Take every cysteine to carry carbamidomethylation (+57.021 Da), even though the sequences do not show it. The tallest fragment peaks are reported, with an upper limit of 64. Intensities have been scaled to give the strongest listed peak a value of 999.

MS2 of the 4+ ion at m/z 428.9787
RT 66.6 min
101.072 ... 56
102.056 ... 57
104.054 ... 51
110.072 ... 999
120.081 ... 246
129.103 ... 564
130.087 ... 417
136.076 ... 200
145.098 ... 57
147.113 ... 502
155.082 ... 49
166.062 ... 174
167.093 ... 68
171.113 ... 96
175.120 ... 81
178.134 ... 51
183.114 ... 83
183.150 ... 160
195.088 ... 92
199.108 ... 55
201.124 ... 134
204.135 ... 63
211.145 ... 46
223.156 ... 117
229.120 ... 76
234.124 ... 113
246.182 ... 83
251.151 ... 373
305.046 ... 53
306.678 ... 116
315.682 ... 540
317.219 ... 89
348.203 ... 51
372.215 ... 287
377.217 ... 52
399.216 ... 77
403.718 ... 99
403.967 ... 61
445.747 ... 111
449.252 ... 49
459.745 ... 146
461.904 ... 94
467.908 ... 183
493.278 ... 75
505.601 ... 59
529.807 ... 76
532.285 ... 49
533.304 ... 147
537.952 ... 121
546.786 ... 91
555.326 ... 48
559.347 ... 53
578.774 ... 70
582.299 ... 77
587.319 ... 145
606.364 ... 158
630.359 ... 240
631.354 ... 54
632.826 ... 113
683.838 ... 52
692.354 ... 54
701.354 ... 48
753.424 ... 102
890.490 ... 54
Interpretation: TPLHTAAMHGHLEAVK
Posterior probability: 0.99
Mods: none
Theoretical neutral mass: 1711.8828 Da
Precursor mass error: +1.7 ppm
Explained intensity: 48%
Source protein: Ankyrin repeat domain-containing protein 16 (ANKRD16, Q6P6B7)
Precursor neutral mass: 1711.886 Da
Residues the ladder does not order: A7-M8, G10-H11, L12-E13
Fragment ions: {"y1": 147.113, "y2": 246.182, "y3": 317.219, "y5": 559.347, "y7": 753.424, "y7^2": 377.217, "y8": 890.490, "y8^2": 445.747, "y10^2": 546.786, "y11^2": 582.299, "y12^2": 632.826, "y13^2": 701.354, "y13^3": 467.908, "y14^3": 505.601, "y15^3": 537.952, "y15^4": 403.718, "b2": 199.108, "b4": 449.252, "y1-H2O": 129.103, "y1-NH3": 130.087, "y13-H2O^2": 692.354, "b5-H2O": 532.285, "a2": 171.113, "internal PLH": 348.203, "imm(E)": 102.056, "imm(M)": 104.054, "imm(H)": 110.072, "y15^4 13C": 403.967}

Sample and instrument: Origin (species): Homo sapiens. Experimental condition: material: cells; extract: HLA class I bound peptides (immunoprecipitation); fraction: SCX fraction 3. Fragmented using HCD.